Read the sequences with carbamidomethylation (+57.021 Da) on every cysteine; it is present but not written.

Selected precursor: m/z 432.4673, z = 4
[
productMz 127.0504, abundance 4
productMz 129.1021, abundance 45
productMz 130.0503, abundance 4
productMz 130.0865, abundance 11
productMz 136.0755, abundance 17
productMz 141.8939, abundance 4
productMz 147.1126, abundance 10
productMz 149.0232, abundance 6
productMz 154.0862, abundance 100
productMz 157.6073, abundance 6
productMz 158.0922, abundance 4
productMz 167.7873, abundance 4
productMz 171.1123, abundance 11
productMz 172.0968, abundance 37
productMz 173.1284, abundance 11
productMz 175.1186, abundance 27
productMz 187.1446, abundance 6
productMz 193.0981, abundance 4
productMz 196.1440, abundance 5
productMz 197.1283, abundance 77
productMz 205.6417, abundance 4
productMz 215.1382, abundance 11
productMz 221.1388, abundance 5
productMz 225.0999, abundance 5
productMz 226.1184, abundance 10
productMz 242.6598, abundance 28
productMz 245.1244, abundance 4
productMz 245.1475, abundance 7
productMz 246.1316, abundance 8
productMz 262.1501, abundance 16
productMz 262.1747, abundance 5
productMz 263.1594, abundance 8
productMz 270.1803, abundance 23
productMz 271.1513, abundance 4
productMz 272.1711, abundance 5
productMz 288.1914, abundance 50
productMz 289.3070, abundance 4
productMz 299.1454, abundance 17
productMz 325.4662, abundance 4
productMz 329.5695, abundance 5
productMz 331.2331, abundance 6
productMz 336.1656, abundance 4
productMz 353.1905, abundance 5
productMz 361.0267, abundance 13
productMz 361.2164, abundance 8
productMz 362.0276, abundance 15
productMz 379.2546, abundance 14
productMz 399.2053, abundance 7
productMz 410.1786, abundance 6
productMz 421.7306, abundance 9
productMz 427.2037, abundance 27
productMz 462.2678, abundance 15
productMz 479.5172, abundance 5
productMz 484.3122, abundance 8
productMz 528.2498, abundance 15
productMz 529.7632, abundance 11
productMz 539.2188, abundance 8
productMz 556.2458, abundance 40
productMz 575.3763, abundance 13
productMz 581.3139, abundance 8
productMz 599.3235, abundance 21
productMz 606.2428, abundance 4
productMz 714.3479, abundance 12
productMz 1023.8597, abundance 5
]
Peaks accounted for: y1-NH3+ at 158.0922, y1+ at 175.1186, y2-NH3+ at 245.1244, y2+ at 262.1501, a2+ at 271.1513, b2+ at 299.1454, y3+ at 361.2164, a3+ at 399.2053, b3-NH3+ at 410.1786, y7++ at 421.7306, b3+ at 427.2037, y4+ at 462.2678, a4+ at 528.2498, y9++ at 529.7632, b4-NH3+ at 539.2188, b4+ at 556.2458, y5-H2O+ at 581.3139, y5+ at 599.3235, y6+ at 714.3479
Candidates, best first:
#1 [+27.9949]-NRQEITDKDHTVSR (prob. 90%)
Elemental formula: C69H115N25O27; Theoretical neutral mass: 1725.8394 Da; Intensity explained: 29%; Bond coverage: 11 of 13; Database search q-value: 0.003; Organism: Homo sapiens; Observed mass: 1725.840 Da; Order not shown by the fragments: N1-R2, T6-D7

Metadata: Sample species: Homo sapiens. Conditions of this sample: run type: fraction series; strain: 143B osteosarcoma-derived cybrid; genotype: lacking mitochondrial MT-CO2 (Cox2); extract: blue-native gel slice, in-gel tryptic digest; fraction: 32. enzyme=trypsin. Fragmentation was carried out by HCD, with Q Exactive as the instrument.